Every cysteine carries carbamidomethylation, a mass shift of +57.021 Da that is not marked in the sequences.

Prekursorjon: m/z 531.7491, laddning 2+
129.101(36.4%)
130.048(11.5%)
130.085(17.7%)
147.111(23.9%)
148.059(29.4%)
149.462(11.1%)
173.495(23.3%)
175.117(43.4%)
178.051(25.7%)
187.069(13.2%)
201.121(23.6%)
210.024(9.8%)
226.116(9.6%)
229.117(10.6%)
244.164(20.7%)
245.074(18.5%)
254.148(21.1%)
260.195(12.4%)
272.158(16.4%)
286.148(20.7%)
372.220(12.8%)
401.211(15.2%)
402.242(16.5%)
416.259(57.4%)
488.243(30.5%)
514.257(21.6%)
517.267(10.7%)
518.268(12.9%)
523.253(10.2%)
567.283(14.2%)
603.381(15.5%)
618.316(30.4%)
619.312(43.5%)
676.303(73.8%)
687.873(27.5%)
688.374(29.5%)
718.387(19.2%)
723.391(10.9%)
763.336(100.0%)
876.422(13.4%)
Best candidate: ADLSGMSPER (99%)
Mods: none
Chemical formula: C42H71N13O17S
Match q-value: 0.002
Protein match: Leukocyte elastase inhibitor (Serpinb9, O08797)
Organism: Mus musculus
Neutral mass: 1061.484 Da
Assigned peaks: 175.117 -> y1, 187.069 -> b2, 272.158 -> a3, 286.148 -> y2-H2O, 401.211 -> y3, 488.243 -> y4, 676.303 -> y6, 763.336 -> y7, 876.422 -> y8

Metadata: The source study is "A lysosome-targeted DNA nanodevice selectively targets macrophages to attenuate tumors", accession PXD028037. Sample species: Mus musculus. The proteins were cleaved with trypsin. Spectra from Orbitrap Fusion Lumos, fragmentation method HCD.